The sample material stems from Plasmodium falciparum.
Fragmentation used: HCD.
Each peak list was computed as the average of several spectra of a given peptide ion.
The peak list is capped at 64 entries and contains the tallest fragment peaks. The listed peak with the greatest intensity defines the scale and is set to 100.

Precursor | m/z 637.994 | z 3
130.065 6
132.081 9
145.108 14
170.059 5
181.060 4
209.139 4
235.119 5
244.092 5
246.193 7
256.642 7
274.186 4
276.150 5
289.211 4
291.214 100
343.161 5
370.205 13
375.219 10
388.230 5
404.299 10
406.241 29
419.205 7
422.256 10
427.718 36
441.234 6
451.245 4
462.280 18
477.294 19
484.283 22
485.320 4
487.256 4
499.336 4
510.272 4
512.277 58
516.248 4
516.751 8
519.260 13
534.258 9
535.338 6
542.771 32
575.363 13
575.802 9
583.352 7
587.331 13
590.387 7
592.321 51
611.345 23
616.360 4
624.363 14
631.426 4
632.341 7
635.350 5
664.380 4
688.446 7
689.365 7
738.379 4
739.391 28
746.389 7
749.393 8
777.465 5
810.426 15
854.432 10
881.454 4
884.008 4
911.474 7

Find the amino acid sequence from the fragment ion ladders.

A neutral mass of 1910.960 Da follows from the precursor at m/z 637.994 with charge 3+.

y-ion ladder, read starting at the C-terminus, from H2O plus a proton (19.018):
y1 291.214: +272.196 = K(+144.10)
y2 406.241: +115.027 = D
y3 592.321: +186.080 = W
y5 810.426: +218.105 = a gap that fits A + F (order open)
y6 911.474: +101.048 = T
The whole peptide (MH+) lies 1000.49 above the last y ion, matching a stretch that the mass alone does not identify

b ladder from the N-terminus, baseline proton = 1.007:
b1 276.150: +275.143 = M with the terminal +144.10
b2 375.219: +99.069 = V
b3 512.277: +137.058 = H
b4 611.345: +99.068 = V
b6 854.432: +243.087 = a gap that fits D + Q, or E + N, or G + W (order open)

Between the cleavages of b 854.432 and y 911.474, by the precursor mass: 147.07 = F

Result: (itraq4)-MVHV<gap 243.087>FT<gap 218.105>WDK(itraq4), incomplete where a mass is shown.

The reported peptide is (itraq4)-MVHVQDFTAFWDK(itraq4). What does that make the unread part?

- QD: calculated 243.086, observed 243.087
- AF: calculated 218.106, observed 218.105
Total: 1910.959 Da calculated, 1910.960 Da from the precursor.

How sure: 99%
Ions assigned: 291.214 [y1] | 512.277 [b3] | 592.321 [y3] | 427.718 [b6(2+)] | 542.771 [b8-H2O(2+)] | 406.241 [y2] | 611.345 [b4] | 484.283 [a3] | 810.426 [y5] | 145.108 [whole tag] | 370.205 [b5(2+)] | 375.219 [b2] | 854.432 [b6] | 911.474 [y6] | 583.352 [a4] | 419.205 [b6-NH3(2+)] | 256.642 [b3(2+)] | 276.150 [b1] | 388.230 [y2-H2O] | 244.092 [QD internal] | 343.161 [VQD internal] | 274.186 [y1-NH3]